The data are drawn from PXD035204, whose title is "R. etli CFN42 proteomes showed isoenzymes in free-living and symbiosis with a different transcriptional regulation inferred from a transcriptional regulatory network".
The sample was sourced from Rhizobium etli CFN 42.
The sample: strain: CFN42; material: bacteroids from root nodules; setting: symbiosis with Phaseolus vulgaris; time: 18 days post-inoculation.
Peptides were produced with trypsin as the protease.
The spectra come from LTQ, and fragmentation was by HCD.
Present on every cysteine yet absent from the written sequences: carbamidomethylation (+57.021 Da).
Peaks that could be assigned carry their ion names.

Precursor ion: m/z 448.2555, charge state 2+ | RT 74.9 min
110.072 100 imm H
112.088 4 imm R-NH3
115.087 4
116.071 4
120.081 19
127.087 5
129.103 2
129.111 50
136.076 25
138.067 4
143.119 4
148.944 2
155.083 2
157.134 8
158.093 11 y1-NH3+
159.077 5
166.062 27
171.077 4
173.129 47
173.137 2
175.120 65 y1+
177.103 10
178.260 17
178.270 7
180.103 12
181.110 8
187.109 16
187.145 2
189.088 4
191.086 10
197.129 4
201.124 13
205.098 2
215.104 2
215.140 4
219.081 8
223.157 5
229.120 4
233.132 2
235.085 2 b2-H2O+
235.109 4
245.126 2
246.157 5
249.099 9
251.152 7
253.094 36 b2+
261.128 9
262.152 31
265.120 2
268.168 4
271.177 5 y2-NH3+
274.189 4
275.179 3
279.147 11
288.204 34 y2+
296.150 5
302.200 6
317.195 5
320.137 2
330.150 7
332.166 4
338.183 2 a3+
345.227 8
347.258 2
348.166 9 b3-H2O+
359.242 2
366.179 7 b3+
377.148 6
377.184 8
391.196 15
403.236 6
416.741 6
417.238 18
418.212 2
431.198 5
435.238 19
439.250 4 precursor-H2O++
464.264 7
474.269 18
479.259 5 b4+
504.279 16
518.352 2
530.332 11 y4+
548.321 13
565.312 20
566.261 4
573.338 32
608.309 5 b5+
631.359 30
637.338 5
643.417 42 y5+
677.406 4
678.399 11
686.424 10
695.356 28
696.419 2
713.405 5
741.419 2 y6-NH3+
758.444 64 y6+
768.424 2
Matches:
1) HDLLELR | almost certain
Modifications: none
Elemental formula: C39H66N12O12
Theoretical neutral mass: 894.4923 Da
Precursor mass error: +4.6 ppm
Cleavages seen: 6 of 6
From protein: Hypothetical conserved protein (RHE_CH02007, Q2K8P4)
Taxon: Rhizobium etli
Measured neutral mass: 894.496 Da
Order not fixed by the main ion series: none